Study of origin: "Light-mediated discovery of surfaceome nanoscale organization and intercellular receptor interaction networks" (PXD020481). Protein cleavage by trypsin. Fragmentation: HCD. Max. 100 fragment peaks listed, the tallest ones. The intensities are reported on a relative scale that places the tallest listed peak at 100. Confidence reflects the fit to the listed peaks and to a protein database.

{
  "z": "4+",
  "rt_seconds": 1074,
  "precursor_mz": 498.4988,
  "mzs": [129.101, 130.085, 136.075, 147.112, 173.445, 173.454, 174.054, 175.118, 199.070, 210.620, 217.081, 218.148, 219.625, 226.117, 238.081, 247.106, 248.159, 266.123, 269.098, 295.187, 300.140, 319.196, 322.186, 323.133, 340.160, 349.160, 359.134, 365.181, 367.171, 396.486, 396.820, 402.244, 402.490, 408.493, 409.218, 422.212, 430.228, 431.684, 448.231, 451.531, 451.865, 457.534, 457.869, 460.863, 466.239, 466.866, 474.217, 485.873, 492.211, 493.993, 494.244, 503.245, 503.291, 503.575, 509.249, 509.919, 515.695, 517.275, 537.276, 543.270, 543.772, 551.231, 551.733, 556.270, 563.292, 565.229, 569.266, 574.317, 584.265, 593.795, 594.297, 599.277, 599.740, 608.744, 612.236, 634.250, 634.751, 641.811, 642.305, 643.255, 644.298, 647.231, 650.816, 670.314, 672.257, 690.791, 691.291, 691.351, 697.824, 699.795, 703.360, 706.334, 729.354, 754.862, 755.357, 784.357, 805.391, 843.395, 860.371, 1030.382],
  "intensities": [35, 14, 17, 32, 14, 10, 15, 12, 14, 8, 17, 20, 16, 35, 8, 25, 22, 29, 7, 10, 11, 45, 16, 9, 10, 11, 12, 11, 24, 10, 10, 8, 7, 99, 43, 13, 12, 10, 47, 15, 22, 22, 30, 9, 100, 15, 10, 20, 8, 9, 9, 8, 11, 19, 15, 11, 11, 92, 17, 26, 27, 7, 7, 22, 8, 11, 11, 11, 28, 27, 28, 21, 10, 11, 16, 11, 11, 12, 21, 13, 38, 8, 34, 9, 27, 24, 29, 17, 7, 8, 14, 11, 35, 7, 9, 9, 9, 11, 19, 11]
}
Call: HQTVPQNTGGKNPDPW(+15.99)AK (confidence 50%) / HQTVPQNTGGKNPDP(+15.99)WAK (confidence 25%)
Observed mass: 1989.966 Da
Peak assignments, assuming the first: 129.101 = y1-H2O | 130.085 = y1-NH3 | 147.112 = y1 | 218.148 = y2 | 266.123 = b2 | 340.160 = int PQN | 349.160 = b3-H2O | 365.181 = y6 2+ | 367.171 = b3 | 448.231 = b4-H2O | 466.239 = b4 | 493.993 = parent-H2O 4+ | 494.244 = parent-NH3 4+ | 509.249 = y14 3+ | 517.275 = y4 | 543.270 = y10 2+ | 543.772 = y10 2+ isotope | 563.292 = b5 | 593.795 = y11 2+ | 594.297 = y11 2+ isotope | 641.811 = y12-H2O 2+ | 642.305 = y12-NH3 2+ | 650.816 = y12 2+ | 691.351 = b6 | 706.334 = y13-NH3 2+ | 729.354 = y6 | 754.862 = y14-NH3 2+ | 755.357 = y14-NH3 2+ isotope | 805.391 = b7 | 843.395 = y7